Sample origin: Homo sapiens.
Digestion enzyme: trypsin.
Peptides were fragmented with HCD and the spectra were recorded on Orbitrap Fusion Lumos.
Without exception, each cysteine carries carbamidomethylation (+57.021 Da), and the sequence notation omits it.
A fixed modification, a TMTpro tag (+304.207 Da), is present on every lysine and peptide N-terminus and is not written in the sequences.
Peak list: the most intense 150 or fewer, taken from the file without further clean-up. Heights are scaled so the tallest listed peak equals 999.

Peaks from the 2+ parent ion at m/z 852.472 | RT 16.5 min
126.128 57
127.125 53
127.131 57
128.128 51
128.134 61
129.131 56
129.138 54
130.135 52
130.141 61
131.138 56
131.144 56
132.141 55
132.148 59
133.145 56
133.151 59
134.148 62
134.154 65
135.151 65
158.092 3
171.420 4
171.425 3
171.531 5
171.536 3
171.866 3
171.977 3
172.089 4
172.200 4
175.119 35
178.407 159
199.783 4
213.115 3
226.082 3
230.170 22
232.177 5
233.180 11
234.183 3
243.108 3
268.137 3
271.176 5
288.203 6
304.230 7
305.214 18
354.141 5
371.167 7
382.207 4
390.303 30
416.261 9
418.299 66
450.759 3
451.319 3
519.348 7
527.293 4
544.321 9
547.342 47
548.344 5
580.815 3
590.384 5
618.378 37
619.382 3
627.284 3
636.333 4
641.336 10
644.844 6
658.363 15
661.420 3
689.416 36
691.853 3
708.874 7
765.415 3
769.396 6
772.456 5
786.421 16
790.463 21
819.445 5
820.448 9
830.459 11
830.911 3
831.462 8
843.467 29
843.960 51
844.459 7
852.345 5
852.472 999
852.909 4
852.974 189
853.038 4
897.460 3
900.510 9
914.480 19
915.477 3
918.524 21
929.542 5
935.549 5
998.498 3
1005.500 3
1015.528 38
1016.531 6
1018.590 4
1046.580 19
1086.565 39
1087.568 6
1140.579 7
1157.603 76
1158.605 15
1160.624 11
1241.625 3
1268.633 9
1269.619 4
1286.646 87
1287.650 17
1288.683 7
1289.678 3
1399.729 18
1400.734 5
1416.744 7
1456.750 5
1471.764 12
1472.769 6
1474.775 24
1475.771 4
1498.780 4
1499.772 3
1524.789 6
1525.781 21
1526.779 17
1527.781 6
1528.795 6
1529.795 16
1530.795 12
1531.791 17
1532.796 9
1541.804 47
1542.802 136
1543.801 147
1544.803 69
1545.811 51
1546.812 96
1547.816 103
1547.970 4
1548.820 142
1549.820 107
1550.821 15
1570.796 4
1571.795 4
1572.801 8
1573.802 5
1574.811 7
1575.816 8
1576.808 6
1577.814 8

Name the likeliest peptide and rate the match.
  LEAATQQNQQLR [secure]

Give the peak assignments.
852.472 precursor^2
852.974 precursor^2 13C
1286.646 y11
1157.603 y10
418.299 b1
134.154 tag reporter
135.151 tag reporter
134.148 tag reporter
128.134 tag reporter
130.141 tag reporter
132.148 tag reporter
133.151 tag reporter
126.128 tag reporter
127.131 tag reporter
131.138 tag reporter
129.131 tag reporter
133.145 tag reporter
131.144 tag reporter
132.141 tag reporter
129.138 tag reporter
127.125 tag reporter
130.135 tag reporter
128.128 tag reporter
843.960 precursor-17^2
547.342 b2
1086.565 y9
1015.528 y8
618.378 b3
689.416 b4
175.119 y1
390.303 a1
843.467 precursor-18^2
918.524 b6
790.463 b5
1046.580 b7
914.480 y7
305.214 whole tag
1287.650 y11 13C
786.421 y6
1158.605 y10 13C
658.363 y5
1160.624 b8
641.336 y5-17
416.261 y3
1268.633 y11-18
900.510 b6-18
544.321 y4
1288.683 b9
371.167 int(QQN)
844.459 precursor-17^2 13C
1416.744 b10
519.348 a2
1140.579 y10-17
1087.568 y9 13C
288.203 y2
1016.531 y8 13C
769.396 y6-17
590.384 a3
548.344 b2 13C
772.456 b5-18
271.176 y2-17
1269.619 y11-17
1018.590 a7
527.293 y4-17
243.108 int(QN)
619.382 b3 13C
158.092 y1-17
661.420 a4
998.498 y8-17
915.477 y7 13C
897.460 y7-17
1289.678 b9 13C

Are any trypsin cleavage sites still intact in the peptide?
Count: 0.

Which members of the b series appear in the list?
b1, b2, b3, b4, b5, b6, b7, b8, b9 and b10.

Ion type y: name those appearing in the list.
y1, y2, y3, y4, y5, y6, y7, y8, y9, y10 and y11.

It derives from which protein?
Golgin subfamily A member 2 (GOLGA2, Q08379), residues 675 to 686.